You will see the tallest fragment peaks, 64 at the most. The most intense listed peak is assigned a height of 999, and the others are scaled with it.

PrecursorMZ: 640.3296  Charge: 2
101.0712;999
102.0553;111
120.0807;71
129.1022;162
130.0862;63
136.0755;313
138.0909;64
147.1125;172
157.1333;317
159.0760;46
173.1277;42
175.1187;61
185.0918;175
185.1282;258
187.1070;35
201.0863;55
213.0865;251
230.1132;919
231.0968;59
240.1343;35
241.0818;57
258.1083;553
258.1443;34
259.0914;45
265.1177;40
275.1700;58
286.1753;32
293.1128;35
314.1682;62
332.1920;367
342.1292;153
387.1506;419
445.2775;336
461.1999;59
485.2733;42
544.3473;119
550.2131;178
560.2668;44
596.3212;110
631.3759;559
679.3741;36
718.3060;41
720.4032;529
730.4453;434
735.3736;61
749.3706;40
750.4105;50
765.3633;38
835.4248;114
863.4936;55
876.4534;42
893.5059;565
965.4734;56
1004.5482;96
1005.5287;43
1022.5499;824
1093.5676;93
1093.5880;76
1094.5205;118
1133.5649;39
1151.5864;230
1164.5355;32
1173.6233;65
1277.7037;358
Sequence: [Carbamidomethyl]-AEEYVSVLGQK [0.70]; alternatively AE[Carbamidomethyl]EYVSVLGQK [0.10]
These differ only in where the modification sits.
Peaks accounted for (first sequence):
101.0712;999 a1
102.0553;111 E immonium
120.0807;71 none
129.1022;162 y1-H2O
130.0862;63 y1-NH3
136.0755;313 Y immonium
138.0909;64 none
147.1125;172 y1
157.1333;317 none
159.0760;46 none
173.1277;42 none
175.1187;61 none
185.0918;175 none
185.1282;258 none
187.1070;35 VS internal
201.0863;55 none
213.0865;251 none
230.1132;919 a2
231.0968;59 EE-CO internal
240.1343;35 none
241.0818;57 EE-H2O internal
258.1083;553 b2
258.1443;34 y2-NH3
259.0914;45 EE internal
265.1177;40 EY-CO internal
275.1700;58 y2
286.1753;32 VSV internal
293.1128;35 EY internal
314.1682;62 none
332.1920;367 y3
342.1292;153 none
387.1506;419 b3
445.2775;336 y4
461.1999;59 none
485.2733;42 none
544.3473;119 y5
550.2131;178 b4
560.2668;44 none
596.3212;110 none
631.3759;559 y6
679.3741;36 none
718.3060;41 b6-H2O
720.4032;529 none
730.4453;434 y7
735.3736;61 none
749.3706;40 none
750.4105;50 none
765.3633;38 none
835.4248;114 none
863.4936;55 none
876.4534;42 none
893.5059;565 y8
965.4734;56 none
1004.5482;96 y9-H2O
1005.5287;43 y9-NH3
1022.5499;824 y9
1093.5676;93 none
1093.5880;76 none
1094.5205;118 none
1133.5649;39 none
1151.5864;230 y10
1164.5355;32 none
1173.6233;65 none
1277.7037;358 none

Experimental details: Material from Flavobacterium johnsoniae was analysed. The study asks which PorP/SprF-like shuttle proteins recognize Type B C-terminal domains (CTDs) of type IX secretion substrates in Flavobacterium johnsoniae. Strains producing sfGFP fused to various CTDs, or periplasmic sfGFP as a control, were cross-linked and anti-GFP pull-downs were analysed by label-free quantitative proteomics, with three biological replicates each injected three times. Sample conditions: strain: CJ1827 (streptomycin-resistant derivative of ATCC 17061); material: cell lysate; medium: Casitone Yeast Extract (CYE); extract: anti-GFP co-immunoprecipitation after DSSO cross-linking. enzyme=trypsin. Acquired on Q Exactive Plus. Note that fragments of known charge are reported as if singly charged.